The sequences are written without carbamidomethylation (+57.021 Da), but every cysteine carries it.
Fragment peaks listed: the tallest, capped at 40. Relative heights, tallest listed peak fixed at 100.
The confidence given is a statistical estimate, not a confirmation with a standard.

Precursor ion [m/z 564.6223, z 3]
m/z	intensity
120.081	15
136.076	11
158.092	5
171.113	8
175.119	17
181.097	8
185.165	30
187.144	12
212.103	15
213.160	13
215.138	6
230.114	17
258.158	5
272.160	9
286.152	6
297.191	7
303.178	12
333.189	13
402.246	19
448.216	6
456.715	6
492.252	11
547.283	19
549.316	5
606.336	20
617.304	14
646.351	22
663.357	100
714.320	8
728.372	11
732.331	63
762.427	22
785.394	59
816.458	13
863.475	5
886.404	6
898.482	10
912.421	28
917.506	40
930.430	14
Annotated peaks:
* 120.08 = F immonium
* 158.09 = y1-NH3
* 175.12 = y1
* 258.16 = b2
* 286.15 = y3-NH3
* 303.18 = y3
* 402.25 = y4
* 456.72 = b8-H2O^2+
* 549.32 = y5
* 606.34 = y6
* 617.30 = b5
* 663.36 = y7
* 714.32 = b6-H2O
* 732.33 = b6
* 762.43 = y8
* 863.48 = y9
* 912.42 = b8-H2O
* 930.43 = b8
Peptide call: TRFPDDPTVGGFVGAR [0.99]
Molecular formula: C75H114N22O23
Monoisotopic mass: 1690.8427 Da
Cleavages seen: 11 of 15
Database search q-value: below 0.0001
Likely interfering peptide: LVTGLVVDTGR, charge 2, m/z 565.33; its peaks: b2 213.16, y3 333.19, y4 448.22, y5 547.28, y6 646.35, y8 816.46, y9 917.51

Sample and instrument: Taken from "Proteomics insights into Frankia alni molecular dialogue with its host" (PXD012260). The material is from Frankia alni ACN14a. Experimental condition: strain: ACN14a. The protease used was trypsin. Mass spectrometer used: Q Exactive.